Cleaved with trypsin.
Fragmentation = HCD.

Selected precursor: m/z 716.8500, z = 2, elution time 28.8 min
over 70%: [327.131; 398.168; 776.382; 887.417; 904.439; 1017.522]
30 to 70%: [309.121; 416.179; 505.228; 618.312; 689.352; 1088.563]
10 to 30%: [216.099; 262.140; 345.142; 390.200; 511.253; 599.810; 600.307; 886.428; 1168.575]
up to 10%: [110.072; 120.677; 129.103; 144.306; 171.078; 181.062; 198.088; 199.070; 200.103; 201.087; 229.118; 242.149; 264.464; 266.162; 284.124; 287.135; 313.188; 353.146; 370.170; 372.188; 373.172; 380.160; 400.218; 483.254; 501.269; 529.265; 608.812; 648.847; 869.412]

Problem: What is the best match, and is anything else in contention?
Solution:
- ESQAIQSALDQN[Deamidated]K, probability 98%

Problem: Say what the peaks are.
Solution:
262.140: y2
390.200: y3
505.228: y4
618.312: y5
689.352: y6
776.382: y7
904.439: y8
1017.522: y9
1088.563: y10
608.812: y11++
345.142: b3
416.179: b4
529.265: b5
129.103: y1-H2O
372.188: y3-H2O
373.172: y3-NH3
600.307: y5-H2O
886.428: y8-H2O
887.417: y8-NH3
599.810: y11-H2O++
199.070: b2-H2O
327.131: b3-H2O
398.168: b4-H2O
511.253: b5-H2O
501.269: a5
198.088: int SQ-H2O
200.103: int QA
216.099: int SQ
229.118: int LD
242.149: int IQ
287.135: int SQA
313.188: int QAI
400.218: int SQAI

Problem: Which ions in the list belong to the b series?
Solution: b3, b4 and b5.

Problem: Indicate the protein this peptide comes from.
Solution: Mast cell carboxypeptidase A (CPA3, P15088), residues 74 to 86.

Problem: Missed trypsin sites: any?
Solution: Zero missed sites.

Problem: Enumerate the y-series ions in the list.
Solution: y2, y3, y4, y5, y6, y7, y8, y9, y10 and y11.